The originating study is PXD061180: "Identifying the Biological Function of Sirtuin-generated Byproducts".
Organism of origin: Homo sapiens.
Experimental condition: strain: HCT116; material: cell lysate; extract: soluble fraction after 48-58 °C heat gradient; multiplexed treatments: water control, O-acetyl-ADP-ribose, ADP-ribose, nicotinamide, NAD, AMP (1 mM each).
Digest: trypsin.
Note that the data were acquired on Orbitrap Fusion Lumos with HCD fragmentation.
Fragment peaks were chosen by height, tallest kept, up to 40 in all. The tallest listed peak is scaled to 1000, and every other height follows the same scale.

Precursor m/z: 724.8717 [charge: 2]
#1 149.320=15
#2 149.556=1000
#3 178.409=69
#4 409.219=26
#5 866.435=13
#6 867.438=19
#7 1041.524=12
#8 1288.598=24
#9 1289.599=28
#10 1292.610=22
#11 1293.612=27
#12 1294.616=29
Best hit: (+304.21)-YDASAIDFSR [60%]
Measured neutral mass: 1447.729 Da
Interpreted peaks:
#1 149.320=15 unknown
#2 149.556=1000 unknown
#3 178.409=69 unknown
#4 409.219=26 y3
#5 866.435=13 y8
#6 867.438=19 unknown
#7 1041.524=12 unknown
#8 1288.598=24 unknown
#9 1289.599=28 unknown
#10 1292.610=22 unknown
#11 1293.612=27 unknown
#12 1294.616=29 unknown